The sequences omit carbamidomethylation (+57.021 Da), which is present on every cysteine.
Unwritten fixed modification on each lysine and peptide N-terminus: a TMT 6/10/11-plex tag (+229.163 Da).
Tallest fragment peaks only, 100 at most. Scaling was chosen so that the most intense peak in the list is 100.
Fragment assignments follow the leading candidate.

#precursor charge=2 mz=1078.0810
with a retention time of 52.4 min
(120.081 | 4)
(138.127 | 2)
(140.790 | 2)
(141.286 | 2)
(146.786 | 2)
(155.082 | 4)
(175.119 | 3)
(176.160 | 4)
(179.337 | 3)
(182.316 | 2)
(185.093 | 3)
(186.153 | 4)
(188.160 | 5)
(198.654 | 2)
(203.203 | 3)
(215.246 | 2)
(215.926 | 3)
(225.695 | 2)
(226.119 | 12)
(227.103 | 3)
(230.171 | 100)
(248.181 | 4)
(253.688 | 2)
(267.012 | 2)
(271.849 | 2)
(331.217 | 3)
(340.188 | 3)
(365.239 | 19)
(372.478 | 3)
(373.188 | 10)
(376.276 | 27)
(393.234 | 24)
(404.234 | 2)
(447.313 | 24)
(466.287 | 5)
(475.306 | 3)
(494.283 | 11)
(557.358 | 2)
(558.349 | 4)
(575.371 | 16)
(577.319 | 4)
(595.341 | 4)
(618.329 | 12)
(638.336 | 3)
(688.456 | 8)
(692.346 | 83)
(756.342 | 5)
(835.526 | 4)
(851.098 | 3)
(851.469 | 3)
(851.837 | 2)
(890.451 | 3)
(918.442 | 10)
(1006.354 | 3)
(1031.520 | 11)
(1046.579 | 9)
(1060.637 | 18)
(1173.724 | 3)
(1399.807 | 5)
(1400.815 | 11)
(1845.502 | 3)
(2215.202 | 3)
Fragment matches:
* 120.081 = F immonium
* 230.171 = intact tag
* 340.188 = int PEL
* 365.239 = a1
* 373.188 = int PQF
* 376.276 = y1
* 393.234 = b1
* 447.313 = y2
* 466.287 = a2
* 494.283 = b2
* 557.358 = y3-H2O
* 558.349 = y3-NH3
* 575.371 = y3
* 577.319 = b3-CH4SO
* 688.456 = y4
* 692.346 = b4-CH4SO
* 756.342 = b4
* 835.526 = y5
* 918.442 = b6-CH4SO
* 1031.520 = b7-CH4SO
* 1060.637 = y7
* 1173.724 = y8
* 1399.807 = y10
Best hit: YTM[Oxidation]DPELPQFIQAK [confident, 99%]
Mods: oxidation on M3; Share of listed intensity explained: 74%; Cleavages seen: 10 of 13; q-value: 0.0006; Precursor neutral mass: 2154.147 Da; Order not fixed by the main ion series: M3-D4, P5-E6, P8-Q9

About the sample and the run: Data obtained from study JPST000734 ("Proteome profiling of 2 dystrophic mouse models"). The biological source of the sample is Mus musculus. Experimental condition: strain: C57BL/6 background; material: tibialis anterior muscle; health: mixed: healthy and Duchenne muscular dystrophy models; time: 80 weeks of age; multiplexed genotypes: wild type, mdx, mdx52 (3 mice each); fraction: IEF fraction 53. Digestion protease: trypsin. Note that the data were acquired on Q Exactive with HCD fragmentation.